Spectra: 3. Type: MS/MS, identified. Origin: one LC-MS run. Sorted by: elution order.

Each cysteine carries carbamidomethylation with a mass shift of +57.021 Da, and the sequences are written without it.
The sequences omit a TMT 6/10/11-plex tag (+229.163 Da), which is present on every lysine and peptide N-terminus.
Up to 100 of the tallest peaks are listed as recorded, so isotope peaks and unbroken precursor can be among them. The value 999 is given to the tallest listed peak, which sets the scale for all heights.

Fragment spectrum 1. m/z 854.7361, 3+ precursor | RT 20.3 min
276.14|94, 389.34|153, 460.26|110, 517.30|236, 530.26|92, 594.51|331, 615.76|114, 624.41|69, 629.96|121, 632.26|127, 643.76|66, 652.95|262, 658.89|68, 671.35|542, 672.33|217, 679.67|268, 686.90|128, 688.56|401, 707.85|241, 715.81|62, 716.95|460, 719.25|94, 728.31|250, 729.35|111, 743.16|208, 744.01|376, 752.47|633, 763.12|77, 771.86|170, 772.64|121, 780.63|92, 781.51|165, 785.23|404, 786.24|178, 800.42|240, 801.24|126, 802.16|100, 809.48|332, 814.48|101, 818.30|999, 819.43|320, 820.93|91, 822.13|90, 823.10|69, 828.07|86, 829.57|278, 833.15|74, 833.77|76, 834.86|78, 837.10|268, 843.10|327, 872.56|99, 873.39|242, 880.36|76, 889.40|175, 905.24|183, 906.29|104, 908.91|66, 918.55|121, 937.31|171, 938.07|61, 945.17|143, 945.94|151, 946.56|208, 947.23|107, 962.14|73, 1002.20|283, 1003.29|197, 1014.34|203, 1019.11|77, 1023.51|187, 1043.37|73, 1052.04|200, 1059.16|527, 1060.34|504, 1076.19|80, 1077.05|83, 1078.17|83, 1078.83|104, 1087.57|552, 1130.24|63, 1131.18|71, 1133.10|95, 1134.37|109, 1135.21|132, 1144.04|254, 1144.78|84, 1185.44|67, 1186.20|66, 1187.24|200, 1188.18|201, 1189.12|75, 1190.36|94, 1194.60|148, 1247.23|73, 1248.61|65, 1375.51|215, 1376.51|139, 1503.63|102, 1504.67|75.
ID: SGGGGSSVSGGGGGGGAGAGGCGGPGGALTR 0.99
Molecular formula: C96[13C]4H165N36[15N]O40S
Protein's organism: Homo sapiens
Assignments: 276.14 (y2), 389.34 (y3), 460.26 (y4), 517.30 (y5), 530.26 (y12++), 594.51 (y14++), 624.41 (b15++), 629.96 (y15++), 632.26 (b6), 643.76 (b16-H2O++), 652.95 (b16++), 671.35 (y7), 672.33 (y7 isotope), 686.90 (y17++), 688.56 (b17++), 707.85 (b18-H2O++), 715.81 (y18++), 716.95 (b18++), 719.25 (b7), 728.31 (y8), 729.35 (y8 isotope), 744.01 (y19++), 752.47 (b19++), 780.63 (b20++), 785.23 (y9), 786.24 (y9 isotope), 809.48 (b21++), 818.30 (b8), 819.43 (b8 isotope), 829.57 (y22++), 880.36 (b22-H2O++), 889.40 (b22++), 905.24 (b9), 906.29 (b9 isotope), 908.91 (b23-H2O++), 937.31 (b24-H2O++), 945.17 (y10), 946.56 (b24++), 1002.20 (y11), 1003.29 (y11 isotope), 1023.51 (b26++), 1052.04 (b27++), 1059.16 (y12), 1087.57 (b28++), 1130.24 (y13), 1144.04 (b29++), 1185.44 (b30-H2O++), 1190.36 (b14), 1194.60 (b30++), 1375.51 (b17), 1376.51 (b17 isotope), 1503.63 (b19), 1504.67 (b19 isotope)

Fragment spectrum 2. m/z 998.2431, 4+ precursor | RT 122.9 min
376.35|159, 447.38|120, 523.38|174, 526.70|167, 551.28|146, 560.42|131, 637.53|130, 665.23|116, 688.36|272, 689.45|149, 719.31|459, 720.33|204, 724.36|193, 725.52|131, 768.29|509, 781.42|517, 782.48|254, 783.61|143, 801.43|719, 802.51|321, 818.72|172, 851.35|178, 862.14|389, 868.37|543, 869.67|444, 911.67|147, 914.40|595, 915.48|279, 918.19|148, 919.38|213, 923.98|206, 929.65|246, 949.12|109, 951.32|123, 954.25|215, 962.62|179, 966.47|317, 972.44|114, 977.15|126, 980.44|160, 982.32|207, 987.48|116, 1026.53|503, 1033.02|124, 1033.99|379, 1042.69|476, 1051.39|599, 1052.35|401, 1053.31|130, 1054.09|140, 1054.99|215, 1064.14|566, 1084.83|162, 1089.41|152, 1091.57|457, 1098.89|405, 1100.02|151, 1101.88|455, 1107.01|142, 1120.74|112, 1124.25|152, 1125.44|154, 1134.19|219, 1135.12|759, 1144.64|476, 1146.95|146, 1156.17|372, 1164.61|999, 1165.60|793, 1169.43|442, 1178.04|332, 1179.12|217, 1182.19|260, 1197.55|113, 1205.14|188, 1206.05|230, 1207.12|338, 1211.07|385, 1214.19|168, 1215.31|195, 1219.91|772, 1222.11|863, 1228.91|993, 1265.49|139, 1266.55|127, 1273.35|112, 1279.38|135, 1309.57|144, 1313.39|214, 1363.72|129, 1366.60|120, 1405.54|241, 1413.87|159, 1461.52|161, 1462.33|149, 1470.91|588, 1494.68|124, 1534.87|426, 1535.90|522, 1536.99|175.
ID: TVSSDGCSTPSREEGGCSLASTPATTLHLLQLSGQR 0.99
Molecular formula: C160[13C]4H274N49[15N]O61S2
Protein's organism: Homo sapiens
Assignments: 560.42 (y5), 688.36 (y6), 689.45 (y6 isotope), 719.31 (b5), 720.33 (b5 isotope), 801.43 (y7), 802.51 (y7 isotope), 862.14 (b14++ or y16++), 914.40 (y8), 915.48 (y8 isotope), 923.98 (y26+++), 954.25 (y18++), 1042.69 (b18++), 1051.39 (y9), 1052.35 (y9 isotope), 1064.14 (b29+++), 1098.89 (b19++), 1164.61 (y10), 1165.60 (y10 isotope), 1178.04 (b21++), 1211.07 (b33+++), 1228.91 (b22++), 1265.49 (y11), 1266.55 (y11 isotope), 1366.60 (y12), 1413.87 (b26++), 1534.87 (y14)

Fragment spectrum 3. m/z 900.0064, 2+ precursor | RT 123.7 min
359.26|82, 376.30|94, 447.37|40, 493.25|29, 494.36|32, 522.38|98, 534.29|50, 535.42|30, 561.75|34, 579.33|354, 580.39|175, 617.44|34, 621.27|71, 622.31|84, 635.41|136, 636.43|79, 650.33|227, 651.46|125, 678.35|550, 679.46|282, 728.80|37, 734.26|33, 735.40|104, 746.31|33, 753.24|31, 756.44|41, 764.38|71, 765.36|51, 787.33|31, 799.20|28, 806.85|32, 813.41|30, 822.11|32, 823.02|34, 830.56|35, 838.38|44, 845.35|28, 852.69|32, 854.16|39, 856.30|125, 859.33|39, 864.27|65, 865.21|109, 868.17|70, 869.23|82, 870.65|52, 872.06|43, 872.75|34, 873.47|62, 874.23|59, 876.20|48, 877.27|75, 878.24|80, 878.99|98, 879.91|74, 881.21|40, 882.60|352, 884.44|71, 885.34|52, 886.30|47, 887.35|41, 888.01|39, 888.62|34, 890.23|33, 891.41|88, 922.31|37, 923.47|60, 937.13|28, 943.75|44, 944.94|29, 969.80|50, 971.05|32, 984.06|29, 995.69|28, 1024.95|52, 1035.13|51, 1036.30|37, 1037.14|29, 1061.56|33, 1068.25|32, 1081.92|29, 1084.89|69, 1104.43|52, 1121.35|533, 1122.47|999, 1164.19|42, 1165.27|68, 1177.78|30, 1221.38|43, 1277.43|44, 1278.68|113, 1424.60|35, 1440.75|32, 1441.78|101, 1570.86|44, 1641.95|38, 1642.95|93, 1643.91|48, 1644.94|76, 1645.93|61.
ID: EYGVPFLETSAK 0.99
Molecular formula: C78[13C]8H133N15[15N]2O24
Protein's organism: Homo sapiens
Assignments: 359.26 (b1), 376.30 (y1), 447.37 (y2), 494.36 (a2), 522.38 (b2), 534.29 (y3), 579.33 (b3), 580.39 (b3 isotope), 617.44 (y4-H2O), 635.41 (y4), 650.33 (a4), 678.35 (b4), 679.46 (b4 isotope), 764.38 (y5), 1440.75 (y11)

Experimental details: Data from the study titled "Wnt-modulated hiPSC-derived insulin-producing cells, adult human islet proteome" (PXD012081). The sample analysed here came from Homo sapiens. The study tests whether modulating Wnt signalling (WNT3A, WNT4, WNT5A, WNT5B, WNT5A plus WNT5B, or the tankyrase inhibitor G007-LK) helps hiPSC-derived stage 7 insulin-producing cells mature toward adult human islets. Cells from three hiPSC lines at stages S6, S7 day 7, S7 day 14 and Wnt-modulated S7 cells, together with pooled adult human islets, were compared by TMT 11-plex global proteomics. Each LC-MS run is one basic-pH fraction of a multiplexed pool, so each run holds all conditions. Sample details: run type: fraction series; material: hiPSC-derived pancreatic endocrine cells and adult pancreatic islets (mixed in TMT pool); extract: basic pH reversed-phase peptide fraction. The sample was digested using trypsin. MS2 spectra: CID, acquired on Orbitrap Fusion. MS2 resolution: low (0.5 m/z tolerance).